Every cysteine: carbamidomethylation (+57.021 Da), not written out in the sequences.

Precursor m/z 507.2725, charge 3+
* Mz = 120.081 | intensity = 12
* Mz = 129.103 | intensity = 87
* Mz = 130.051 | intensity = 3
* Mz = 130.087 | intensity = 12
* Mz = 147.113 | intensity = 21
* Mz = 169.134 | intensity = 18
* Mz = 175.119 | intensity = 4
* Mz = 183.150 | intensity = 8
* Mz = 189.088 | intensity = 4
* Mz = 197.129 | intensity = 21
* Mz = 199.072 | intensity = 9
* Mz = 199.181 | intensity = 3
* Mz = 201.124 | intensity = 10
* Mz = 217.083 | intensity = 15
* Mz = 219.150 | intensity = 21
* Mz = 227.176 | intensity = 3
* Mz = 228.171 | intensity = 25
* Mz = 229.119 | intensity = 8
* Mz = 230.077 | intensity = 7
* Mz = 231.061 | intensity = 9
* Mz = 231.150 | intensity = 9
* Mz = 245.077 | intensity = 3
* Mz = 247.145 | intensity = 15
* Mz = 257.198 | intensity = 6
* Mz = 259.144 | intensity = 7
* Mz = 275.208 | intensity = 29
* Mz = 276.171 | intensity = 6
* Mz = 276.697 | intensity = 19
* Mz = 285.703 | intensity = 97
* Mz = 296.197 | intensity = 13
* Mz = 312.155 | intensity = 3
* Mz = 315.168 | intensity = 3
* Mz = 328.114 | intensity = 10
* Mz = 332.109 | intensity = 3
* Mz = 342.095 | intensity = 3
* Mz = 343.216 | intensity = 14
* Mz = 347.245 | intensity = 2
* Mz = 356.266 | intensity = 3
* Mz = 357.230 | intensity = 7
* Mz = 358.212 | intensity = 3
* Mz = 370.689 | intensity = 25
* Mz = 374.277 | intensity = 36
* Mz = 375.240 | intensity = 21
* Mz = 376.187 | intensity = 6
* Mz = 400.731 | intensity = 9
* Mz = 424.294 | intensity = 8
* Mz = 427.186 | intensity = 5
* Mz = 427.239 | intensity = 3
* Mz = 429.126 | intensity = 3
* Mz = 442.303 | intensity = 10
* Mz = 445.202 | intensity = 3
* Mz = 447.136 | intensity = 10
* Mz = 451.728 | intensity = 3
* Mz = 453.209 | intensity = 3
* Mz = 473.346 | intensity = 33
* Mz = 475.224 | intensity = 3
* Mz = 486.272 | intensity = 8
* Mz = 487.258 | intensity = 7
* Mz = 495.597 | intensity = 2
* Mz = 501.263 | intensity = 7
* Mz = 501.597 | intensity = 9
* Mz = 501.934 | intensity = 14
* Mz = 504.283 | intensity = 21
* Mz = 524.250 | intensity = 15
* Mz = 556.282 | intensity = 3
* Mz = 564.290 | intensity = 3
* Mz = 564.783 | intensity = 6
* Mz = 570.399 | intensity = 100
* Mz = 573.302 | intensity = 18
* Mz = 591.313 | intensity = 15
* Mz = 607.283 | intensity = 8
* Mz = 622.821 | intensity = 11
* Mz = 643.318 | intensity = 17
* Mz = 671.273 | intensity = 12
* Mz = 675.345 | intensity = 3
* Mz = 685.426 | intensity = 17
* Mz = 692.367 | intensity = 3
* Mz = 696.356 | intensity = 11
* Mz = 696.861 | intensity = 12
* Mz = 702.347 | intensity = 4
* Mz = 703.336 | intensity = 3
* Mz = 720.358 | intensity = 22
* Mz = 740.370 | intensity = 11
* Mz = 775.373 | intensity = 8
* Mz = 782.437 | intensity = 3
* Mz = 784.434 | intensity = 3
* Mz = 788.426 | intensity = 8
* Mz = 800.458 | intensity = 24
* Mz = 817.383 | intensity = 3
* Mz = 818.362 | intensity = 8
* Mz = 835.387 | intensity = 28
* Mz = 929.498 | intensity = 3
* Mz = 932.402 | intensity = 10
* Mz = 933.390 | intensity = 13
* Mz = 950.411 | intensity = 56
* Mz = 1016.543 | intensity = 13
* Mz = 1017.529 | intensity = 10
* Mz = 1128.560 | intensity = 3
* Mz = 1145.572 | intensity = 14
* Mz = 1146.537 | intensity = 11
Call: KFVESEDDPVVKK 0.99
PTMs: none; Formula: C68H110N16O23; Calculated mass: 1518.7930 Da; Error: +1.8 ppm; Matched intensity: 81%; Bonds covered: 12 of 12
Assignments: 120.081 imm F, 129.103 y1-H2O, 130.087 y1-NH3, 147.113 y1, 169.134 int(PV-CO), 189.088 int(ES-CO), 197.129 int(PV), 199.072 int(ES-H2O), 201.124 int(VE-CO), 217.083 int(ES), 219.150 int(FV-CO), 228.171 int(VK), 229.119 int(VE), 231.061 int(DD), 245.077 int(ED), 247.145 int(FV), 257.198 y2-H2O, 259.144 b2-NH3, 275.208 y2, 276.171 b2, 285.703 y5 2+, 296.197 int(PVV), 312.155 int(DPV), 328.114 int(DDP), 332.109 int(SED), 343.216 y6 2+, 347.245 a3, 356.266 y3-H2O, 357.230 b3-H2O, 358.212 b3-NH3, 374.277 y3, 375.240 b3, 376.187 int(FVE), 400.731 y7 2+, 424.294 int(PVVK), 427.186 int(DDPV), 447.136 int(SEDD), 473.346 y4, 486.272 b4-H2O, 487.258 b4-NH3, 501.597 parent-NH3 3+, 501.934 parent-NH3 3+ isotope, 504.283 b4, 570.399 y5, 573.302 b5-H2O, 591.313 b5, 622.821 y11 2+, 685.426 y6, 692.367 a6, 696.356 y12 2+, 696.861 y12 2+ isotope, 702.347 b6-H2O, 703.336 b6-NH3, 720.358 b6, 782.437 y7-H2O, 800.458 y7, 818.362 b7-NH3, 835.387 b7, 929.498 y8, 932.402 b8-H2O, 933.390 b8-NH3, 950.411 b8, 1145.572 y10, 1146.537 b10

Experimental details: The sample originates from Homo sapiens. For digestion, trypsin was used. The data were collected using HCD fragmentation.